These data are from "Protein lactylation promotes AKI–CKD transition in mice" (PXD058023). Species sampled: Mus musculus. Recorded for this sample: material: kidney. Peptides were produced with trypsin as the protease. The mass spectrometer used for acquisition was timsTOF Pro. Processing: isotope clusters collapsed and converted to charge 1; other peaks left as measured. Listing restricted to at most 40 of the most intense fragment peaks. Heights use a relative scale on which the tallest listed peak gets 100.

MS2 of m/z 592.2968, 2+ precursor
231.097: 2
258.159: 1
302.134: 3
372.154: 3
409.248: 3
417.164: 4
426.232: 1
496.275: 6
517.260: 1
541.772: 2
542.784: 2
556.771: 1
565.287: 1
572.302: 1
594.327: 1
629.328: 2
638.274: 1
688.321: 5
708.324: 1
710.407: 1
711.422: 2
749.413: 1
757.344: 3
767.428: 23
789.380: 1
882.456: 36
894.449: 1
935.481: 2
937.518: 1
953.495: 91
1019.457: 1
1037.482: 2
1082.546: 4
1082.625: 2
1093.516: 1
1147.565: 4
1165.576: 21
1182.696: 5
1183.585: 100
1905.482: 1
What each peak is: 409.248 = y3, 496.275 = y4, 710.407 = y5, 767.428 = y6, 882.456 = y7, 953.495 = y8, 1082.546 = y9, 541.772 = y9 2+, 231.097 = b2, 302.134 = b3, 417.164 = b4, 688.321 = b6, 1037.482 = b9, 749.413 = y6-H2O, 935.481 = y8-H2O, 757.344 = b7-H2O, 1019.457 = b9-H2O, 1183.585 = parent
Rank 1: TEADGK[+86.0368]SYVK 90%
Modified residues: hydroxyisobutyrylation on K6 | Molecular formula: C51H82N12O20 | Monoisotopic mass: 1182.5768 Da | Backbone bonds with an ion: 8 of 9 | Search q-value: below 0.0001 | Order not shown by the fragments: Y8-V9